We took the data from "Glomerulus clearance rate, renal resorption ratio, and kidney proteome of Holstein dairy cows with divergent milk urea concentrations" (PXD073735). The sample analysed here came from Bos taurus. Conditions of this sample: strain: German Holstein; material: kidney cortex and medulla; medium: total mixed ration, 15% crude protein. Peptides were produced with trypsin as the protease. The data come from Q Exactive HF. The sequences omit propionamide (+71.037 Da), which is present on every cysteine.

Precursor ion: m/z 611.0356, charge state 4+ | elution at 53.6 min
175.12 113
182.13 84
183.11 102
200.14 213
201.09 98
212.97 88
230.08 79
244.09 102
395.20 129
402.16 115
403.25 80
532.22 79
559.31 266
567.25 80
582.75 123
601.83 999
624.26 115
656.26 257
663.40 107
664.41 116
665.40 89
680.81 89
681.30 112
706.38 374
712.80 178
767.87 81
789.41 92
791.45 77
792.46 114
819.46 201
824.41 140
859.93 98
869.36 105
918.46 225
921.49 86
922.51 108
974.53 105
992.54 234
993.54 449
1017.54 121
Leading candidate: KFLLDGDEVIM[+15.9949]TGHCQGDGYR (prob. 99%)
Calculated monoisotopic mass: 2440.1151 Da
Precursor mass error: -0.8 ppm
Bonds covered: 10 of 20
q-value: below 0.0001
Source protein: Fumarylacetoacetase (FAH, A5PKH3)
Taxon: Bos taurus
Observed mass: 2440.113 Da
Fragment matches: 175.12 (y1), 395.20 (y3), 532.22 (y9^2), 567.25 (y5), 582.75 (y10^2), 624.26 (y11-CH4SO^2), 656.26 (y11^2), 680.81 (y12-CH4SO^2), 681.30 (y12-CH4SO^2 M+1), 712.80 (y12^2), 789.41 (b7), 869.36 (y7), 918.46 (b8), 1017.54 (b9)
Further peaks fit a co-eluting peptide: ASNEIFPSLDK (2+), giving 402.16 (b4), 559.31 (y5), 706.38 (y6), 819.46 (y7)